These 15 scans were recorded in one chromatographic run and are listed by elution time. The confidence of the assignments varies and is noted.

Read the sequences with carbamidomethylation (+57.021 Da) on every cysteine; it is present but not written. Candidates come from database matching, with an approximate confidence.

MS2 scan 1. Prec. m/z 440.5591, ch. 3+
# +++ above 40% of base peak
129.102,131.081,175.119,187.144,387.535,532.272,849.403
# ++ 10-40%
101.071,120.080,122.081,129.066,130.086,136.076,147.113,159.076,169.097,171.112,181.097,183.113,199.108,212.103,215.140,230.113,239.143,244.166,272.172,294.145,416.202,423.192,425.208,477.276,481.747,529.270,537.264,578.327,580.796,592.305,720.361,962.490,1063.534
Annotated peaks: {"Q immonium": 101.071, "a2": 131.081, "b2": 159.076, "int(AP)": 169.097, "int(PT-CO)": 171.112, "y1": 175.119, "int(PT-H2O)": 181.097, "int(TI-CO)": 187.144, "int(PT)": 199.108, "int(TI)": 215.140, "y4++": 239.143, "y10+++": 387.535, "y7-H2O++": 416.202, "y7++": 425.208, "y4": 477.276, "y8++": 481.747, "y9++": 532.272, "y10++": 580.796, "y5": 592.305, "y6": 720.361, "y7": 849.403, "y8": 962.490, "y9": 1063.534}
Best candidate: SAPTIEQDSSKR at M+1 [confident, 99%]
Bonds covered: 8 of 11
Stretches of unproven order: S1-A2, S9-K11

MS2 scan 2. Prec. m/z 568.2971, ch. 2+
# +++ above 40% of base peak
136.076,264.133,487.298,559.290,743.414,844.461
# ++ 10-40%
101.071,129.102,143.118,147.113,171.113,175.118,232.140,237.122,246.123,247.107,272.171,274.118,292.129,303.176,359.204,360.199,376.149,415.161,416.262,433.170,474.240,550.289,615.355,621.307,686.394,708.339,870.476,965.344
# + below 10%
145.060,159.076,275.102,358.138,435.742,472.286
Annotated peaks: {"a1": 101.071, "Y immonium": 136.076, "int(TG)": 159.076, "y1": 175.118, "y2": 232.140, "a2": 264.133, "b2-H2O": 274.118, "b2-NH3": 275.102, "b2": 292.129, "y3": 303.176, "b3-NH3": 376.149, "y4": 416.262, "b4-NH3": 433.170, "y5": 487.298, "prec-H2O++": 559.290, "y6": 615.355, "y7": 686.394, "y8": 743.414, "y9": 844.461}
Best candidate: QYTGAQAIAGR [confident, 99%]
Bonds covered: 9 of 10
Stretches of unproven order: Q1-Y2

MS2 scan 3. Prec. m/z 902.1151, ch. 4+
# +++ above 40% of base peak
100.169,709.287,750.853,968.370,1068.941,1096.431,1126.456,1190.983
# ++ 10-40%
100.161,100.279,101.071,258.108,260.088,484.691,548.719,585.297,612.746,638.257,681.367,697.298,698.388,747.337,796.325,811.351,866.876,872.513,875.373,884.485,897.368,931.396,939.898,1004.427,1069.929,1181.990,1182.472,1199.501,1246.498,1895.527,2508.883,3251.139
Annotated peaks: {"Q immonium": 101.071, "b3": 258.108, "int(SGD)": 260.088, "b11++": 484.691, "b12++": 548.719, "b13++": 612.746, "b7": 638.257, "y13++": 697.298, "b8": 709.287, "y7": 747.337, "b9": 796.325, "y15++": 811.351, "y16-NH3++": 866.876, "y16++": 875.373, "prec-H2O++++": 897.368, "y17-NH3++": 931.396, "y17++": 939.898, "b11": 968.370, "y18++": 1004.427, "y19++": 1068.941, "b12": 1096.431, "y20++": 1126.456, "y21-H2O++": 1181.990, "y11-NH3": 1182.472, "y21++": 1190.983, "y11": 1199.501, "y22-NH3++": 1246.498}
Best candidate: ADAGHDAASGDQQEDEEEQLN[Deamidated]GHHAEDGEQNGSR at M+1 [probable, 90%]
Bonds covered: 16 of 33
Stretches of unproven order: A1-A3, G4-A7, G10-D11, L20-N21, G22-H23, H24-D27, G28-R34

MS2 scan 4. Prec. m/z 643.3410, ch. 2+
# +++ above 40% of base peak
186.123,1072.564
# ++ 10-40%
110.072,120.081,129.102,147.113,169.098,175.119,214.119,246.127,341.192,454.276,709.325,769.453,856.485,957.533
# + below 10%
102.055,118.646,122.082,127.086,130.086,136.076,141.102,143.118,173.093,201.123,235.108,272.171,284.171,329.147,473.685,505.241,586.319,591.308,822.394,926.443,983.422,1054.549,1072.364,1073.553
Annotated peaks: {"H immonium": 110.072, "y1-H2O": 129.102, "y1-NH3": 130.086, "y1": 147.113, "a2": 186.123, "b2": 214.119, "y2": 284.171, "b3": 329.147, "y3": 341.192, "y4": 454.276, "y11++": 586.319, "y7": 769.453, "y8": 856.485, "y9": 957.533, "y10-H2O": 1054.549, "y10": 1072.564}
Best candidate: NVDTSTTILGHK [confident, 99%]
Bonds covered: 9 of 11
Stretches of unproven order: T6-I8

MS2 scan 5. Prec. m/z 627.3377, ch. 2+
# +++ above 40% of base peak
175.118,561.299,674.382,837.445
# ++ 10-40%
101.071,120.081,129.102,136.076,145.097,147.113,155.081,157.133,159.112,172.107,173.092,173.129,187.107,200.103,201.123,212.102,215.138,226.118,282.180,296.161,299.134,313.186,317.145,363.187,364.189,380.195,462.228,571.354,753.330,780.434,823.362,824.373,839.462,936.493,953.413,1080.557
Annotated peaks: {"Y immonium": 136.076, "a2": 145.097, "b2-H2O": 155.081, "int(SV-CO)": 159.112, "b2": 173.092, "y1": 175.118, "int(SV)": 187.107, "b3-H2O": 212.102, "b4-H2O": 299.134, "b4": 317.145, "y4": 462.228, "y5": 561.299, "y6": 674.382, "y7": 837.445, "y10": 1080.557}
Best candidate: ATGSVYIVAESR at M+1 [probable, 90%]
Bonds covered: 7 of 11
Stretches of unproven order: A1-T2, G3-S4, A9-S11

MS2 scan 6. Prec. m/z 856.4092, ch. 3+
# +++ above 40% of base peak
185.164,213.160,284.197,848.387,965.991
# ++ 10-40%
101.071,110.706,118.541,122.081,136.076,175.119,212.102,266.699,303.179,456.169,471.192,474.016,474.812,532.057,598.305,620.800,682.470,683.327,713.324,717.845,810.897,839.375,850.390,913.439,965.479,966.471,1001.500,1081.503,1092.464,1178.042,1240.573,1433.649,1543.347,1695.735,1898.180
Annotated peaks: {"Q immonium": 101.071, "y1": 175.119, "a2": 185.164, "int(NP)": 212.102, "b2": 213.160, "b3": 284.197, "y2": 303.179, "int(PEDN)": 456.169, "y5": 598.305, "y11++": 620.800, "y6": 713.324, "y15-H2O++": 839.375, "y15++": 848.387, "prec-NH3+++": 850.390, "y8": 913.439, "y20++": 1092.464, "y11": 1240.573, "y15": 1695.735}
Best candidate: VLAVGTNSEPEDNPTESIDTGHQR at M+1 [probable, 90%]
Bonds covered: 10 of 23
Stretches of unproven order: V1-L2, G5-E9, P10-N13, P14-E16, S17-I18, T20-H22

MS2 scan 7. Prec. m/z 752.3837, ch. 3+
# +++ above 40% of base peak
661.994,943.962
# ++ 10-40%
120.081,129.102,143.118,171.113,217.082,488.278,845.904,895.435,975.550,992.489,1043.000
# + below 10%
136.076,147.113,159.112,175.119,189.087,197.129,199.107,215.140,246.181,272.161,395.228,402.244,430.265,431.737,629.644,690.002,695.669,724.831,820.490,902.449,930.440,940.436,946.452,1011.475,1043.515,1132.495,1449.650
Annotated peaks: {"a2": 143.118, "b2": 171.113, "y1": 175.119, "b3": 272.161, "int(VTPP)": 395.228, "y4": 402.244, "y19+++": 661.994, "y16++": 845.904, "y17++": 895.435, "y18++": 943.962, "y19++": 992.489, "y20++": 1043.000, "y11": 1132.495}
Best candidate: AVTPPVTISTRPSDDSNN[Deamidated]GVAR [likely, 80%]; AVTPPVTISTRPSDDSN[Deamidated]NGVAR [unlikely, 5%]
The site of the modification is ambiguous.

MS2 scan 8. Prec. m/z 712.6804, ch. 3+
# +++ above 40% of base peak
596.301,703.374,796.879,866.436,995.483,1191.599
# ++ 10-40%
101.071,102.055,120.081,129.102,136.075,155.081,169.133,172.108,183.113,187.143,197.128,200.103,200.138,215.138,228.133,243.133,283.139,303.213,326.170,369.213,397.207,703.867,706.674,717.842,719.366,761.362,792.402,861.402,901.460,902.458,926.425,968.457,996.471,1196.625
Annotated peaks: {"a1": 101.071, "E immonium": 102.055, "F immonium": 120.081, "y1-H2O": 129.102, "int(PV-CO)": 169.133, "a2": 172.108, "int(TL-CO)": 187.143, "int(PV)": 197.128, "b2": 200.103, "int(TL)": 215.138, "int(LE)": 243.133, "b3-H2O": 283.139, "y2": 303.213, "int(EPV)": 326.170, "b4-NH3": 397.207, "y10++": 596.301, "prec-NH3+++": 706.674, "y13++": 717.842, "y6": 719.366, "y14++": 761.362, "y15++": 796.879, "y16++": 861.402, "y7": 866.436, "b10-H2O": 926.425, "y18++": 968.457, "y8": 995.483, "y10": 1191.599}
Best candidate: QATLEASGGEPVEFTEADRK at M+1 [confident, 99%]
Bonds covered: 10 of 19
Stretches of unproven order: Q1-A2, T3-L4, G8-E10, P11-V12, T15-D18, R19-K20

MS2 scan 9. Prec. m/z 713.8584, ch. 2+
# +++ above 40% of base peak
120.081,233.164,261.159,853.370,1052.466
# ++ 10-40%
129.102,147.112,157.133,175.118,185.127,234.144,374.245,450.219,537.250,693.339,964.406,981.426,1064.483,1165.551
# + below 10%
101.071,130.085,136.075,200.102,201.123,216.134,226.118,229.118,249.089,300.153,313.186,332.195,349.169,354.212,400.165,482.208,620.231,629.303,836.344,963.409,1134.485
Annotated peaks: {"Q immonium": 101.071, "F immonium": 120.081, "y1-H2O": 129.102, "y1-NH3": 130.085, "y1": 147.112, "int(LA-CO)": 157.133, "int(LA)": 185.127, "int(AQ)": 200.102, "y2-H2O": 216.134, "a2": 233.164, "y2": 234.144, "b2": 261.159, "int(LAQ)": 313.186, "int(FLA)": 332.195, "y3": 349.169, "b3": 374.245, "y4": 450.219, "y9-H2O++": 482.208, "y5": 537.250, "y7": 693.339, "y8-NH3": 836.344, "y8": 853.370, "y9-H2O": 963.409, "y9-NH3": 964.406, "y9": 981.426, "y10": 1052.466, "y11": 1165.551}
Best candidate: LFLAQCGVSTDSK at M+1 [confident, 99%]
Bonds covered: 10 of 12
Stretches of unproven order: L1-F2, G7-V8

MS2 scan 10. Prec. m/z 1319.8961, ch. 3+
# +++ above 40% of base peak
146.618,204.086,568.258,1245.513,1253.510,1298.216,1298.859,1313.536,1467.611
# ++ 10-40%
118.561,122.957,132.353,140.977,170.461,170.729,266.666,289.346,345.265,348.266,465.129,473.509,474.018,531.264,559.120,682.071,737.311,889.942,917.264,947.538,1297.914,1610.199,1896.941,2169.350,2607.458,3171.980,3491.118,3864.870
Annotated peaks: {"y4": 568.258, "b7": 737.311, "y20++": 1245.513, "prec-NH3+++": 1313.536, "y24++": 1467.611, "y27++": 1610.199}
Best candidate: AEGENHVDAVVTEDGEKKEEEEEDNEM[Oxidation]TLDEYEK at M+2 [possible, 60%]

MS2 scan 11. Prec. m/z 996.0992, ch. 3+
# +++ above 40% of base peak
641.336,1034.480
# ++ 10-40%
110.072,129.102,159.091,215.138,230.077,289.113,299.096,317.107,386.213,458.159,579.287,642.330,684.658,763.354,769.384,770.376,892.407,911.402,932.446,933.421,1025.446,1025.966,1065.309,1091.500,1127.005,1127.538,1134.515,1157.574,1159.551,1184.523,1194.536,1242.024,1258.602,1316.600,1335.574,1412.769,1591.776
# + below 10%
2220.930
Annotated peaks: {"H immonium": 110.072, "W immonium": 159.091, "b2": 230.077, "a3": 289.113, "b3-H2O": 299.096, "b3": 317.107, "y4": 386.213, "y11++": 579.287, "y7": 641.336, "y8": 769.384, "y15++": 770.376, "y9": 932.446, "y18-H2O++": 933.421, "y20-NH3++": 1025.966, "y20++": 1034.480, "y21++": 1091.500, "y22++": 1127.005, "y11": 1157.574, "y23++": 1184.523, "y24++": 1242.024, "y12": 1258.602}
Best candidate: DNSWDDANPSTWGHSGTPQYQPGTPGGR at M+1 [probable, 90%]
Bonds covered: 14 of 27
Stretches of unproven order: D1-N2, P9-G13, H14-G16, P18-Q19, P22-T24, P25-R28

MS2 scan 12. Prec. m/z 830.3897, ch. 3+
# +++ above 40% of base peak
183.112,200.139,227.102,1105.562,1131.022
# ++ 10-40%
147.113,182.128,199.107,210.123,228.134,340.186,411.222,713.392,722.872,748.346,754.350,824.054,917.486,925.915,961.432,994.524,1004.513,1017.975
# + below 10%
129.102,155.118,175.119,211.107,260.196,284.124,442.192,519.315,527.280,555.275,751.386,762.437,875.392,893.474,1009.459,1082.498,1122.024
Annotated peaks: {"y1-H2O": 129.102, "y1": 147.113, "int(PE-CO)": 199.107, "a2": 200.139, "b2-H2O": 210.123, "b2-NH3": 211.107, "int(PE)": 227.102, "b2": 228.134, "y2": 260.196, "int(PEL)": 340.186, "int(PELA)": 411.222, "y5": 519.315, "y21+++": 754.350, "y8": 762.437, "prec-H2O+++": 824.054, "y16++": 875.392, "y9": 893.474, "y17++": 925.915, "y18++": 961.432, "y10": 994.524, "y19-NH3++": 1009.459, "y19++": 1017.975, "y20++": 1082.498, "y21-H2O++": 1122.024, "y21++": 1131.022}
Best candidate: QVPELATDDMEQHTMSGVSTAIK at M+1 [probable, 85%]; Q[Deamidated]VPELATDDMEQHTMSGVSTAIK [unlikely, 5%]
Either deamidation, or the instrument picked a heavier isotope.
Bonds covered: 12 of 22
Stretches of unproven order: Q1-V2, D8-H13, S16-V18, S19-A21

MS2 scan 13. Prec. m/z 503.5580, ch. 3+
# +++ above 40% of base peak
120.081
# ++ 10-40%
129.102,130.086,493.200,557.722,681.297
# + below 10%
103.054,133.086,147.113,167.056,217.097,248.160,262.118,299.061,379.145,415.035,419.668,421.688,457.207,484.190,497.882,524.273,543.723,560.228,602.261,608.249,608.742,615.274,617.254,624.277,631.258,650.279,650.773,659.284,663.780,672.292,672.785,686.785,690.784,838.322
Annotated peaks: {"F immonium": 120.081, "y1-H2O": 129.102, "y1-NH3": 130.086, "y1": 147.113, "y2": 248.160, "b2": 262.118, "prec-NH3+++": 497.882, "y4": 524.273, "y10-H2O++": 615.274, "y10++": 624.277, "y11-H2O++": 672.292, "y11-NH3++": 672.785, "y11++": 681.297}
Best candidate: FNSLEQIDEFTK and a calcium ion in place of two protons (+37.947 Da), position not fixed by the fragments [possible, 40%]

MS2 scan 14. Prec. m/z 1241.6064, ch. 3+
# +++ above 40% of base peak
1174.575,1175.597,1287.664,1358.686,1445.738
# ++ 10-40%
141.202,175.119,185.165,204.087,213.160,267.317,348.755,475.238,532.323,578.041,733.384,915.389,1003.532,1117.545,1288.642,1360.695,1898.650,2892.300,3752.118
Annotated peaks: {"y1": 175.119, "a2": 185.165, "b2": 213.160, "y4": 532.323, "y9": 1003.532, "y10": 1117.545, "y11": 1174.575, "y12": 1287.664, "y13": 1358.686, "y14": 1445.738}
Best candidate: VIVSEN[Deamidated]GDKVDTGMSGIDDSALASAIGNGEDLGPFIR at M+2 [likely, 75%]; VIVSENGDKVDTGMSGIDDSALASAIGNGEDLGPFIR at M+3 [unlikely, 15%]
Either deamidation, or the instrument picked a heavier isotope.

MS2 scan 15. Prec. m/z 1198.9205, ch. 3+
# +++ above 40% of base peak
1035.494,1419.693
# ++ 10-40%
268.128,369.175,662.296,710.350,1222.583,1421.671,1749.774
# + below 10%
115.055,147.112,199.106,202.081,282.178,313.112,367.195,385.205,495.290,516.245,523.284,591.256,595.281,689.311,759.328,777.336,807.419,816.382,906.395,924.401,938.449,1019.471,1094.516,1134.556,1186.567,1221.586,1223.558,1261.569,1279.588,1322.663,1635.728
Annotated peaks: {"y1": 147.112, "int(PT)": 199.106, "int(NS)": 202.081, "int(PAL)": 282.178, "b4-H2O": 369.175, "int(PTSV)": 385.205, "int(PALVN)": 495.290, "b5-H2O": 516.245, "y5": 591.256, "y6": 662.296, "int(PYLAED)": 689.311, "y13++": 710.350, "b7-H2O": 759.328, "b7": 777.336, "b8-H2O": 906.395, "b8": 924.401, "y8": 938.449, "b9-H2O": 1019.471, "y9": 1035.494, "b10": 1094.516, "y10": 1134.556, "y11": 1221.586, "b11": 1222.583, "b12-H2O": 1261.569, "b12": 1279.588, "y12": 1322.663, "y13": 1419.693, "y16": 1749.774}
Best candidate: EGSIFQDFLGQGPSPALVNSEPTSVPYLAEDAEK at M+2 [probable, 85%]
Bonds covered: 15 of 33
Stretches of unproven order: E1-D7, L9-G10, P13-V18, N19-E21, Y27-L28, E30-E33

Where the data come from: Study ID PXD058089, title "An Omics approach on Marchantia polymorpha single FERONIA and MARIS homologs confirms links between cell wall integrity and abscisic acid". Species sampled: Marchantia polymorpha. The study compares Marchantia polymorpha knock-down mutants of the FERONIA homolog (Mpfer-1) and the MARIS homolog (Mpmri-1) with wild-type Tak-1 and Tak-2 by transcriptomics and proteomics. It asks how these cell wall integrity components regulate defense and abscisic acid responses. Proteins were cut into peptides with trypsin. Acquisition: HCD on Q Exactive Plus.